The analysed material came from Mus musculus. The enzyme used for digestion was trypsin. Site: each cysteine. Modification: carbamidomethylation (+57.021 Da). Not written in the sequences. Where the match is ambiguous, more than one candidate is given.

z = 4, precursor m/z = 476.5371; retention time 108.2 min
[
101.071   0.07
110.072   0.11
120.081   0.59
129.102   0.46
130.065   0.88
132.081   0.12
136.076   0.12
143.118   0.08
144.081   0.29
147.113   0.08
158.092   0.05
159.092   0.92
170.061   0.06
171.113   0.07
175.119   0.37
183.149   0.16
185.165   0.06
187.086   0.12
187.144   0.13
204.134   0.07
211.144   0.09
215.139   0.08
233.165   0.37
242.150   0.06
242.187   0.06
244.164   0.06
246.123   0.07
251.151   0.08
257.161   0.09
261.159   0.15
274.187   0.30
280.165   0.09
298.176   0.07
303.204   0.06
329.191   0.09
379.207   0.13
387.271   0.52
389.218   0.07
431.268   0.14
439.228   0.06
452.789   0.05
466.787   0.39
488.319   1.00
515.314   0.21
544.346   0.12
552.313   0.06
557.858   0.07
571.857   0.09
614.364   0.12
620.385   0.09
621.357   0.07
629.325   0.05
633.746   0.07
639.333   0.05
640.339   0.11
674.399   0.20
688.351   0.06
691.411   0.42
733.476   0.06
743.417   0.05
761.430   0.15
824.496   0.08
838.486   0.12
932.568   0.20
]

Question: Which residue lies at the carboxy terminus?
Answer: R (arginine).

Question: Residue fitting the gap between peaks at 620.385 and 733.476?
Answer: Difference 113.091, in line with leucine or isoleucine (L/I) (residue mass 113.084).

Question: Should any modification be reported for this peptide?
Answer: No modifications to list.

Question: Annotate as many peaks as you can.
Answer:
101.071,imm. Q
110.072,imm. H
158.092,y1-NH3
159.092,imm. W
175.119,y1
183.149,int PL-CO
187.144,int TL-CO
211.144,int PL
215.139,int TL
233.165,b4-H2O++
242.150,int LQ
242.187,b2
251.151,int HI
257.161,y2-NH3
274.187,y2
280.165,int PLS-H2O
298.176,int PLS
329.191,y5-NH3++
379.207,int LQH
387.271,y3
431.268,b7++
466.787,b8++
488.319,y4
515.314,b9++
571.857,b10++
620.385,b5
674.399,y5
733.476,b6
743.417,y6-H2O
761.430,y6
932.568,b8

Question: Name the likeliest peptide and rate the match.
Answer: LKLQHIQAPLSWTLVR
Certainty: 0.99
Other contenders: -

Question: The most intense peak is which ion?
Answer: At m/z 488.319: y4, corresponding to the last 4 residues (TLVR), charge 1+.

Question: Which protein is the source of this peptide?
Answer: Methyltransferase like 7A1 (Tmt1a, Q8C6B0), residues 220 to 235.

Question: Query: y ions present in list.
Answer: y1, y2, y3, y4, y5 and y6.